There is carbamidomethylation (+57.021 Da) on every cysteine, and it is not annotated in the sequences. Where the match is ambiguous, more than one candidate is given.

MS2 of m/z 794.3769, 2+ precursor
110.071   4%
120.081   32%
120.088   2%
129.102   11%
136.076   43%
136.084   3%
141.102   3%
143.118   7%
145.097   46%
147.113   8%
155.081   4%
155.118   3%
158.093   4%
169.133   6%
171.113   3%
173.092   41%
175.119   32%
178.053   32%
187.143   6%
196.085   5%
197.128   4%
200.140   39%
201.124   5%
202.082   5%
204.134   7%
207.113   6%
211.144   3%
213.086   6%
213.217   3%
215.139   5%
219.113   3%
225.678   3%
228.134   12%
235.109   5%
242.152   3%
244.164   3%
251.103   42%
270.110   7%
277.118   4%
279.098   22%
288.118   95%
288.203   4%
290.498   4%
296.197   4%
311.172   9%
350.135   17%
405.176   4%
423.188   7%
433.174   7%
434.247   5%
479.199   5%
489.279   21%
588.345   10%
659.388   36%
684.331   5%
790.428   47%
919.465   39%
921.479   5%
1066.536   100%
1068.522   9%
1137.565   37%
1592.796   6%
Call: TADYAFEMAVSNIR - 99%
PTMs: none
Formula: C69H106N18O23S
Monoisotopic mass: 1586.7399 Da
Taxon: Mus musculus
Neutral mass: 1586.739 Da
Residues whose order the peaks leave open: T1-A2, S11-N12
What each peak is:
110.071   4% [unknown]
120.081   32% [F immonium]
120.088   2% [unknown]
129.102   11% [unknown]
136.076   43% [Y immonium]
136.084   3% [unknown]
141.102   3% [unknown]
143.118   7% [int AV-CO]
145.097   46% [a2]
147.113   8% [unknown]
155.081   4% [b2-H2O]
155.118   3% [unknown]
158.093   4% [y1-NH3]
169.133   6% [unknown]
171.113   3% [int AV]
173.092   41% [b2]
175.119   32% [y1]
178.053   32% [unknown]
187.143   6% [unknown]
196.085   5% [unknown]
197.128   4% [unknown]
200.140   39% [int NI-CO]
201.124   5% [unknown]
202.082   5% [int SN]
204.134   7% [unknown]
207.113   6% [int YA-CO]
211.144   3% [unknown]
213.086   6% [unknown]
213.217   3% [unknown]
215.139   5% [unknown]
219.113   3% [int AF]
225.678   3% [unknown]
228.134   12% [int NI]
235.109   5% [int YA]
242.152   3% [unknown]
244.164   3% [unknown]
251.103   42% [int DY-CO]
270.110   7% [b3-H2O]
277.118   4% [int FE]
279.098   22% [int DY]
288.118   95% [b3]
288.203   4% [y2]
290.498   4% [unknown]
296.197   4% [unknown]
311.172   9% [unknown]
350.135   17% [int ADY]
405.176   4% [unknown]
423.188   7% [unknown]
433.174   7% [b4-H2O]
434.247   5% [unknown]
479.199   5% [int AFEM]
489.279   21% [y4]
588.345   10% [y5]
659.388   36% [y6]
684.331   5% [unknown]
790.428   47% [y7]
919.465   39% [y8]
921.479   5% [unknown]
1066.536   100% [y9]
1068.522   9% [unknown]
1137.565   37% [y10]
1592.796   6% [unknown]

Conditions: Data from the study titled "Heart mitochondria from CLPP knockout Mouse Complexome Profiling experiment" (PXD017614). Sample from Mus musculus. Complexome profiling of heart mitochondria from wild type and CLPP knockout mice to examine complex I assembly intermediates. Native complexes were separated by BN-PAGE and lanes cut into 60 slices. Conditions of this sample: material: heart mitochondria; extract: digitonin, BN-PAGE gel slices. Protein digestion was performed with trypsin. The measurements were made on Q Exactive. These are deconvoluted peaks, so an ion of higher charge, the precursor included, can appear at its 1+ m/z.